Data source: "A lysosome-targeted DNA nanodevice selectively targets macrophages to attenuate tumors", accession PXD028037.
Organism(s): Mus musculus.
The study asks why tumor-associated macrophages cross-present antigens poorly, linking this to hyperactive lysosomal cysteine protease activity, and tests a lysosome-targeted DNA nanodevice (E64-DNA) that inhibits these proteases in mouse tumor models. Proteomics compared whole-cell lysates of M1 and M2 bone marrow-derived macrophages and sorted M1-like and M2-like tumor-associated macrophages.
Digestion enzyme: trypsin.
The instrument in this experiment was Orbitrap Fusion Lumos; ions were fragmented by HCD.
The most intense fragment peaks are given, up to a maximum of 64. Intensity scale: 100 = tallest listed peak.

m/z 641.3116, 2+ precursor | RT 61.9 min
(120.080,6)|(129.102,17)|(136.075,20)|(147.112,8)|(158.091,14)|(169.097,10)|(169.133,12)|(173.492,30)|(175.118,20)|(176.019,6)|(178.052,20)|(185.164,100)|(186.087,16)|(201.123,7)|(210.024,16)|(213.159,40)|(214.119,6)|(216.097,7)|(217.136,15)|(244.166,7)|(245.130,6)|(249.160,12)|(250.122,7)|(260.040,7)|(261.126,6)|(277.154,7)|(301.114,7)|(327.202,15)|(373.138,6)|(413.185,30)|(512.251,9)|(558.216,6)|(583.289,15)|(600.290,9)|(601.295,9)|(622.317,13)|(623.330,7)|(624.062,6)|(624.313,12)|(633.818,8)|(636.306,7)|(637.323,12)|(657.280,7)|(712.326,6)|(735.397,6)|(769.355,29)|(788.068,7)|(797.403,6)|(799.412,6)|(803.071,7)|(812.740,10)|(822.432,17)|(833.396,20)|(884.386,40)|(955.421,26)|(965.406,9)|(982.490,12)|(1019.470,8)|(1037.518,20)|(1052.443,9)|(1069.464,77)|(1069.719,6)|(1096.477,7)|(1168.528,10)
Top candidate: LVNADGEAVYCK, probability 99%
Formula: C55H88N14O19S | Matched intensity: 54% | Bonds covered: 11 of 11 | Protein match: Catalase (Cat, P24270) | Residues: 222-233 | Species: Mus musculus | Observed mass: 1280.609 Da | Stretches of unproven order: none
Fragment assignments:
129.102,y_1-H2O
136.075,Y immonium
147.112,y_1
158.091,internal NA-CO
185.164,a_2
186.087,internal NA
213.159,b_2
214.119,internal VN
250.122,y_2
301.114,internal NAD
327.202,b_3
373.138,internal ADGE
413.185,y_3
512.251,y_4
583.289,y_5
712.326,y_6
769.355,y_7
884.386,y_8
955.421,y_9
1052.443,y_10-NH3
1069.464,y_10
1168.528,y_11